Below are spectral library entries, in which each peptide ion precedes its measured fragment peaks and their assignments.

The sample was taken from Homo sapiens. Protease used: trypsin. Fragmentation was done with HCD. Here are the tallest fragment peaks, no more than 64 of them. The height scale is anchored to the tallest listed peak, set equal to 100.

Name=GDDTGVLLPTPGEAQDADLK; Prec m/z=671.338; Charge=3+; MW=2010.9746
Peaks
101.072 [23.7][immonium Q] 102.056 [9.5][immonium E] 110.072 [38.5] 120.082 [19.6] 127.051 [16.0] 129.067 [18.8]
129.103 [36.3][y1-H2O] 130.087 [14.6][y1-NH3] 136.076 [27.9] 147.114 [25.8][y1] 155.082 [15.7] 157.098 [8.6]
159.077 [13.5] 171.114 [34.3] 173.057 [19.4][b2] 175.120 [36.9] 181.098 [8.6] 199.109 [36.1]
199.182 [15.2] 217.083 [18.7] 227.103 [9.0] 227.177 [10.7] 242.115 [9.1] 256.094 [16.3][internal-DTG-H2O]
258.146 [12.3][internal-TGV] 260.198 [49.6][y2] 270.183 [20.0][internal-GVL] 274.104 [10.5][internal-DTG] 283.120 [9.1] 284.125 [16.1][internal-PGE]
288.084 [13.0][b3] 333.190 [12.3] 355.163 [12.1][internal-PGEA] 371.122 [8.7][b4-H2O] 373.174 [11.5][internal-DTGV] 389.132 [13.6][b4]
441.143 [29.0] 446.272 [29.1] 522.257 [100.0][y10++] 527.210 [12.7][b6-H2O] 545.223 [12.1][b6] 559.360 [27.5]
561.292 [9.4][y5] 598.248 [9.3][internal-PGEAQD] 612.301 [10.2][y12-H2O++] 621.307 [16.9][y12++] 640.296 [12.9][b7-H2O] 658.308 [15.5][b7]
677.850 [9.8][y13++] 688.403 [54.4] 740.880 [19.6] 753.384 [12.0][b8-H2O] 760.386 [19.6][y7] 784.311 [26.6]
801.489 [13.2] 805.402 [16.4] 823.470 [8.7] 862.913 [15.5] 863.415 [19.6] 889.432 [8.7][y8]
941.949 [19.8] 946.451 [25.4][y9] 1043.506 [49.3][y10] 1241.606 [12.9][y12]
ID confidence: high, 99%